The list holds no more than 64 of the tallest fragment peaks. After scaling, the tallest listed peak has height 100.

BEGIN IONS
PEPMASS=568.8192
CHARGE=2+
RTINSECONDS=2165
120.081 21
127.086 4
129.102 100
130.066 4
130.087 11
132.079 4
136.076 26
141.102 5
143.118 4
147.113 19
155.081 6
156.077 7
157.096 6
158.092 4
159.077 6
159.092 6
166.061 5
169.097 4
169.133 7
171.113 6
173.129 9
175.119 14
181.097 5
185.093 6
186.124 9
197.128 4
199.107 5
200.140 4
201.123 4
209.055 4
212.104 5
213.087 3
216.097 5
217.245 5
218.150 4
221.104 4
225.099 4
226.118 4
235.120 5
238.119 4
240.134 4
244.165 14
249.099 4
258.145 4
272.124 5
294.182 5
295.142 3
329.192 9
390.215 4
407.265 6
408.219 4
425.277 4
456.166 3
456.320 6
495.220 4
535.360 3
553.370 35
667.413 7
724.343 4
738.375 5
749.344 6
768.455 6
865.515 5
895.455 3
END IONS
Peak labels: 129.102 (a2), 553.370 (y5), 147.113 (y1), 130.087 (y1-NH3), 667.413 (y6), 407.265 (int PPVL), 768.455 (y7), 456.320 (y4), 157.096 (b2), 294.182 (int PPV), 272.124 (b3), 865.515 (y8)
Peptide call: VGDPTNPPVLK - firm, 99%
Chemical formula: C51H85N13O16 | Theoretical neutral mass: 1135.6237 Da | Intensity explained: 41% | Cleavages seen: 7 of 10 | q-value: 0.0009 | Observed mass: 1135.624 Da | Termini: one end was not made by the enzyme

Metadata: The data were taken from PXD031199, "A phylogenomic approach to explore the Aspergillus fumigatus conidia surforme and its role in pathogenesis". Sample details: material: conidial surface peptides (trypsin shaving); medium: potato dextrose agar. Enzyme used for proteolysis: trypsin. Recorded on Q Exactive HF.